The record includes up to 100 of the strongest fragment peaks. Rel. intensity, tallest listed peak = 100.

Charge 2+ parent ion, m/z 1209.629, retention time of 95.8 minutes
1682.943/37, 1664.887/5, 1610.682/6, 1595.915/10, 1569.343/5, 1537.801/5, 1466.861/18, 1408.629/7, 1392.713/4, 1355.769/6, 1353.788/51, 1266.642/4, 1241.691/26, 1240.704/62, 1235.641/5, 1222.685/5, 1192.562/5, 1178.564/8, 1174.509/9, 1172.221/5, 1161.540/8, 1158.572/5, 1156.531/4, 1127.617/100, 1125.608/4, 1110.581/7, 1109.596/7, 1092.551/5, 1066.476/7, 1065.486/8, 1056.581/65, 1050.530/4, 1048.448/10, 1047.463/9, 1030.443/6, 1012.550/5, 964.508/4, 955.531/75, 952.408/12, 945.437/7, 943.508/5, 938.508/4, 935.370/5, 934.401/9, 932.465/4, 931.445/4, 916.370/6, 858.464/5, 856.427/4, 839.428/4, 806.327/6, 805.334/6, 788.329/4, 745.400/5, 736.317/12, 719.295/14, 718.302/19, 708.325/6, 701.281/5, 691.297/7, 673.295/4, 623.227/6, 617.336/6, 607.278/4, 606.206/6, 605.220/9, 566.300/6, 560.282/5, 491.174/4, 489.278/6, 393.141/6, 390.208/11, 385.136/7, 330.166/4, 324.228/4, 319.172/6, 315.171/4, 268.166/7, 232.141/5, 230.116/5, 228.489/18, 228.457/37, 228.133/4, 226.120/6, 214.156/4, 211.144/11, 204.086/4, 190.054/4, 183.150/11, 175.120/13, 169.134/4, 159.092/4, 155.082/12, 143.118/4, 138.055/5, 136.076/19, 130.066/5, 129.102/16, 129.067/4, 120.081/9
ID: ETYDNISEILIATPLQQVASGR (almost certain)
Modified residues: none
Molecular formula: C105H172N28O37
Monoisotopic mass: 2417.2438 Da
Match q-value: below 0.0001
Protein: Lysine-specific demethylase 4D (KDM4D, Q6B0I6)
Location: 61-82
Taxon: Homo sapiens
Measured neutral mass: 2417.243 Da
Order not shown by the fragments: E1-N5, P14-L15
Identified fragments:
136.076,imm(Y)
175.120,y1
183.150,internal-PL-CO
211.144,internal-PL
228.133,internal-NI
232.141,y2
319.172,y3
330.166,internal-ISE
390.208,y4
393.141,internal-YDN
489.278,y5
491.174,b4-H2O
605.220,b5-H2O
606.206,b5-NH3
617.336,y6
623.227,b5
708.325,a6
718.302,b6-H2O
719.295,b6-NH3
736.317,b6
745.400,y7
805.334,b7-H2O
806.327,b7-NH3
935.370,b8-NH3
938.508,y9-NH3
955.531,y9
1047.463,b9-H2O
1048.448,b9-NH3
1056.581,y10
1065.486,b9
1109.596,y11-H2O
1110.581,y11-NH3
1127.617,y11
1161.540,b10-NH3
1178.564,b10
1222.685,y12-H2O
1240.704,y12
1353.788,y13
1466.861,y14
1595.915,y15
1682.943,y16

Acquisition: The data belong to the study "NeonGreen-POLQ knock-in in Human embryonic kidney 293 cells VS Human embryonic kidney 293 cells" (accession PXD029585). The sample analysed here came from Homo sapiens. Recorded for this sample: strain: HEK-293T; material: nuclear extract; extract: mNeonGreen-Trap immunoprecipitation. enzyme=trypsin. The peptide ions were fragmented by HCD; the mass spectrometer was Orbitrap Exploris 480.